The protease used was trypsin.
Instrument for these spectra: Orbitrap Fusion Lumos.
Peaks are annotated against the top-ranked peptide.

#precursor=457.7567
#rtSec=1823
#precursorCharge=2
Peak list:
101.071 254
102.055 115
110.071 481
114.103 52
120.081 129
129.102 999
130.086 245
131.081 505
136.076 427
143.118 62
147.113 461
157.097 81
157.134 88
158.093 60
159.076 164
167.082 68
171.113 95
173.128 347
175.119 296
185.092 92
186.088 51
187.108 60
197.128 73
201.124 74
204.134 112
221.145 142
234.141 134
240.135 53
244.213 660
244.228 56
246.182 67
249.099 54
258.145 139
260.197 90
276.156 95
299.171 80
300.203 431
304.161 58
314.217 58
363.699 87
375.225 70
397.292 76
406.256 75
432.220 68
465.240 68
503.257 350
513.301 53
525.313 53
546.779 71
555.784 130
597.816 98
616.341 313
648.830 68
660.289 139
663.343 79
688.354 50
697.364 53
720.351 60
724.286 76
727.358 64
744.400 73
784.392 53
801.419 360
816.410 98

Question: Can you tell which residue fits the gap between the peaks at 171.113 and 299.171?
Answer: The spacing of 128.058 matches glutamine (Q), whose residue mass is 128.059.

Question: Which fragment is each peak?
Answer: 175.119 y1+; 304.161 y2+; 432.220 y3+; 503.257 y4+; 616.341 y5+; 744.400 y6+; 801.419 y7+; 171.113 b2+; 299.171 b3+; 158.093 y1-NH3+; 363.699 y6-H2O++; 784.392 y7-NH3+; 143.118 a2+; 101.071 immonium Q; 102.055 immonium E

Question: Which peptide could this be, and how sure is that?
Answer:
1) LGQLAQER, firm

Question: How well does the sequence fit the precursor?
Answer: Against the calculated m/z of 457.7563, the error is +0.8 ppm.

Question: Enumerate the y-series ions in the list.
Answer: y1, y2, y3, y4, y5, y6 and y7.

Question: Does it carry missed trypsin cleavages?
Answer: The peptide contains none.

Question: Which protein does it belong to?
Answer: Guanine deaminase (EHI_151430, C4LSI5), residues 211 to 218.